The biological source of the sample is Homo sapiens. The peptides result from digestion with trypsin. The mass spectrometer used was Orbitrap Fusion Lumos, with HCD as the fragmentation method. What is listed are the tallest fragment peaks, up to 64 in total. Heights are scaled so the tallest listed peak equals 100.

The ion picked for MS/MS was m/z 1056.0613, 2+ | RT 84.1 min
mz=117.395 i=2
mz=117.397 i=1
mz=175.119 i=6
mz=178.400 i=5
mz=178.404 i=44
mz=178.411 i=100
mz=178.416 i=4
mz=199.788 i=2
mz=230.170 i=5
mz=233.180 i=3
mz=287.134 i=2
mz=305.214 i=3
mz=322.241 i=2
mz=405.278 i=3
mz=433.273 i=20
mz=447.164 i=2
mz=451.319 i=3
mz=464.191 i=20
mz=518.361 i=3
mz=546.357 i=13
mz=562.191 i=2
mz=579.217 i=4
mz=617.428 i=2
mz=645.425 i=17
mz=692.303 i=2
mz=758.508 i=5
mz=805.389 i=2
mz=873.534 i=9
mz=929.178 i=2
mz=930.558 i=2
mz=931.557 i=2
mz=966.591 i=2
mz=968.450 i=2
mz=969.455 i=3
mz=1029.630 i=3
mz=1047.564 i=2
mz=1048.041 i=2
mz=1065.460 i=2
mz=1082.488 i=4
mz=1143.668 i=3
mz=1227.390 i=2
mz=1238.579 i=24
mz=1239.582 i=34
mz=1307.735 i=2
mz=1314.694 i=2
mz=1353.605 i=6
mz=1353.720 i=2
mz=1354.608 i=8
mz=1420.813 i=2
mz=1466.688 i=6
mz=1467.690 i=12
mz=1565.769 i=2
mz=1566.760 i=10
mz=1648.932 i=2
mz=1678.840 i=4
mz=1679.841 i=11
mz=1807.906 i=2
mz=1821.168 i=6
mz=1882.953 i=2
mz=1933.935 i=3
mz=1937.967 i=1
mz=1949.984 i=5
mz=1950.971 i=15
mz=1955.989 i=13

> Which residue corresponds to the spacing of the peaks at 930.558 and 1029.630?
Subtraction gives 99.072, which matches the residue mass of valine (V) (99.068).

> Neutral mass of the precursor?
2110.108 Da, calculated as (m/z − 1.00728) × 2.

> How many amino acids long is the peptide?
15 residues in total.

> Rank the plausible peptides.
{"(+304.21)-QLVIDGVNYLIDC(+57.02)ER": "99%"}

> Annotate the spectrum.
175.119 y1, 287.134 y2-NH3, 305.214 tag ion, 405.278 a1, 433.273 b1, 447.164 y3-NH3, 464.191 y3, 518.361 a2, 546.357 b2, 562.191 y4-NH3, 579.217 y4, 617.428 a3, 645.425 b3, 692.303 y5, 758.508 b4, 805.389 y6, 873.534 b5, 930.558 b6, 931.557 b6+i, 968.450 y7, 1029.630 b7, 1065.460 y8-NH3, 1082.488 y8, 1143.668 b8, 1238.579 y10, 1239.582 y10+i, 1353.605 y11, 1354.608 y11+i, 1466.688 y12, 1565.769 y13, 1678.840 y14

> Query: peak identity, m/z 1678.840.
The peak at m/z 1678.840 comes from y14, that is, the last 14 residues (LVIDGVNYLIDCER), charge 1+.

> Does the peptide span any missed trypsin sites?
Zero missed sites.

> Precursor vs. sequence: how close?
m/z (calc) = 1056.0599; error = +1.3 ppm.

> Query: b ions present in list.
b1, b2, b3, b4, b5, b6, b7 and b8.